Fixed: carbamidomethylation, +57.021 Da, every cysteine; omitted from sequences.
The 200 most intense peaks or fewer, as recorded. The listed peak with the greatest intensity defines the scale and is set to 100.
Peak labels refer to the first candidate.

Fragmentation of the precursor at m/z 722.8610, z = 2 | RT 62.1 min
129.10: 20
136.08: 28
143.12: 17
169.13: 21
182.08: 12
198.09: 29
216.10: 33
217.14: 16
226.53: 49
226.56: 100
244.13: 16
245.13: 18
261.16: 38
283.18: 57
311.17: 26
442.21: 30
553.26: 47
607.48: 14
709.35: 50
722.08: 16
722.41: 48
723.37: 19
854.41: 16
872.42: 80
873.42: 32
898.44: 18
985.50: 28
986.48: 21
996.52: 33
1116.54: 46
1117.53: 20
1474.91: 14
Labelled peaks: y2 +NK at 261.16, y4 +YE at 553.26, y6 +GV at 709.35, y7 +Y at 872.42, y8 +I at 985.50, y9 +M at 1116.54, b3 +GGT at 216.10, y1-H2O at 129.10, y2-NH3 at 244.13, y7-H2O at 854.41, b3-H2O at 198.09, b4-H2O at 311.17, b5-H2O at 442.21, internal IM-CO at 217.14, internal IM at 245.13, imm Y at 136.08, y7 13C at 873.42
Leading candidate: GGTIMIYGVYENK
ID confidence: secure, 99%
Modified residues: none; Elemental formula: C65H101N15O20S; Theoretical neutral mass: 1443.7068 Da; Explained intensity: 55%; Order taken from the database: G1-T3, G8-V9, Y10-E11, N12-K13

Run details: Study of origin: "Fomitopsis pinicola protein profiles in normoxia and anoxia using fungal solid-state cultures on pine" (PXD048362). Origin (species): Fomitopsis pinicola. Proteolytic enzyme: trypsin. Note that the instrument was Orbitrap Exploris 480.